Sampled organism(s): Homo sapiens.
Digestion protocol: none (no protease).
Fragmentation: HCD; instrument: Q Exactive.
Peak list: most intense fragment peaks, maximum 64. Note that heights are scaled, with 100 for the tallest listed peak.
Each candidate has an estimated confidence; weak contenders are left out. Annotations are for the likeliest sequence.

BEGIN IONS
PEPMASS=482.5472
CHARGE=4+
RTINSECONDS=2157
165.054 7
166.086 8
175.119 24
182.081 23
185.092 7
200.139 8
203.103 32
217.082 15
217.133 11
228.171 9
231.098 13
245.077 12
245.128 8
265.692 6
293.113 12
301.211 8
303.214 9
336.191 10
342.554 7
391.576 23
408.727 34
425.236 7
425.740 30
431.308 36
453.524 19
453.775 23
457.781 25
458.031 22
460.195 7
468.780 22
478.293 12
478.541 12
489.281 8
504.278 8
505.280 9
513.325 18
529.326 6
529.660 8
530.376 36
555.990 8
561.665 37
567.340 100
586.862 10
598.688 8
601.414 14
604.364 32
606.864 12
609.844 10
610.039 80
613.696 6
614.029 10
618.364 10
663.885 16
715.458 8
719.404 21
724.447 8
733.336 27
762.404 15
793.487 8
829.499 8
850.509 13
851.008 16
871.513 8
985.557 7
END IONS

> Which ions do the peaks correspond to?
  175.119 y1 +R
  303.214 y2 +K
  431.308 y3 +K
  530.376 y4 +V
  265.692 y4^2
  601.414 y5 +A
  301.211 y5^2
  715.458 y6 +N
  829.499 y7 +N
  793.487 y13^2
  529.326 y13^3
  850.509 y14^2 +N
  567.340 y14^3
  610.039 y15^3 +K
  457.781 y15^4
  228.171 b2 +VK
  606.864 b10^2
  663.885 b11^2 +N
  478.293 parent-NH3^4
  458.031 y15^4 isotope
  478.541 parent-NH3^4 isotope
  529.660 y13^3 isotope
  851.008 y14^2 isotope

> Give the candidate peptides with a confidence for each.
{"VKNNLRILFNNAVKKR": 0.99}